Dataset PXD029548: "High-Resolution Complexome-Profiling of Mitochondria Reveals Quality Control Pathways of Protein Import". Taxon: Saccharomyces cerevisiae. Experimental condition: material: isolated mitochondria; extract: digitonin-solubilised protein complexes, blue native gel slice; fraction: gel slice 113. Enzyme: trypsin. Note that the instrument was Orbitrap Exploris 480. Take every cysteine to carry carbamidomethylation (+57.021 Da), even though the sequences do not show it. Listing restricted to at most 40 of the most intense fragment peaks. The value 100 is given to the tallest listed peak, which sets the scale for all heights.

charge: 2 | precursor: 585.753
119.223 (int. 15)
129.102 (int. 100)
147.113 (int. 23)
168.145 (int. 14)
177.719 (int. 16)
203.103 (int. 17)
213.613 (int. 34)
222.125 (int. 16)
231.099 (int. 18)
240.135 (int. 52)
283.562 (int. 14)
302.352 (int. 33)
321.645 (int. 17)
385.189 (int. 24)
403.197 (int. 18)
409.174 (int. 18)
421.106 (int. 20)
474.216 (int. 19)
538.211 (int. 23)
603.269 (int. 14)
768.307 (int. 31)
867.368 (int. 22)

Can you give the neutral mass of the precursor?
Subtract 1.00728 from the m/z and multiply the result by 2: 1169.491 Da.

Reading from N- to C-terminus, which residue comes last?
Residue: lysine (K).

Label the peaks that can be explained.
y1: 147.113
y3: 409.174
y4: 538.211
y6: 768.307
b2: 240.135
b3: 403.197
y1-H2O: 129.102
y4-CH4SO: 474.216
y7-CH4SO: 867.368
b2-H2O: 222.125
b3-H2O: 385.189

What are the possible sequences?
[Gln->pyro-Glu]-QKYTEEM[Oxidation]DK
Reliability: 99%
Alternatives: none close

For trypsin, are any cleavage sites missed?
It contains 1, located after K2.

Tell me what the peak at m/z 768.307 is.
m/z 768.307 is y6: the last 6 residues (TEEMDK), charge 1+.